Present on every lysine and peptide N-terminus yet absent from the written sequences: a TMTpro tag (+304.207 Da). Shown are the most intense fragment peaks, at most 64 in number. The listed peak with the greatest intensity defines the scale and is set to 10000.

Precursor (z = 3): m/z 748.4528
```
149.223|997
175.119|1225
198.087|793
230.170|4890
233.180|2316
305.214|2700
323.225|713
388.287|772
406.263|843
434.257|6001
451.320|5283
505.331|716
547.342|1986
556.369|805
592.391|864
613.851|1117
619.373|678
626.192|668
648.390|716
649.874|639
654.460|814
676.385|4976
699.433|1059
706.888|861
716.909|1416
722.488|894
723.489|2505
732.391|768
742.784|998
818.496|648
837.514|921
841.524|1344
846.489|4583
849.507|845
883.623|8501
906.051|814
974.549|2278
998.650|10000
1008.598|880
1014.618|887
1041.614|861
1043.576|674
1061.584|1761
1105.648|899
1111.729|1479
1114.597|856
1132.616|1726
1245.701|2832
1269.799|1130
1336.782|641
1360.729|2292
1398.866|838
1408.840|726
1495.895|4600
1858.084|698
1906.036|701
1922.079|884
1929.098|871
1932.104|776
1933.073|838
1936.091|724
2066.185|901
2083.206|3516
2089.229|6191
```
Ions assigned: whole tag 305.21 | a1 406.26 | b1 434.26 | y1 451.32 | b2 547.34 | y4++ 556.37 | a3 648.39 | b3 676.39 | y7++ 699.43 | parent-NH3+++ 742.78 | a5 818.50 | b5 846.49 | y2 883.62 | b6 974.55 | y3 998.65 | b7-H2O 1043.58 | b7 1061.58 | y4 1111.73 | b8-H2O 1114.60 | b8 1132.62 | b9 1245.70 | y6 1269.80 | b10 1360.73
Suggested sequence: ELEAVQSAIN(deam)KK - 0.99
Intensity explained: 54%
Organism: Mus musculus
Observed mass: 2242.337 Da

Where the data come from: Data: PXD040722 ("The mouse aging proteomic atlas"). Material from Mus musculus was analysed. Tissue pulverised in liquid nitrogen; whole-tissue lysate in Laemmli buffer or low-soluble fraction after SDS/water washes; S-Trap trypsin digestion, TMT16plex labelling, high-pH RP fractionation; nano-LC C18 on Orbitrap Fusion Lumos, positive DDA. Sample conditions: strain: C57BL/6J; genotype: wild type; mixed in run: ages 6, 15, 24 and 30 months. Proteins were digested with trypsin. Measurements were performed with Orbitrap Fusion Lumos as the instrument.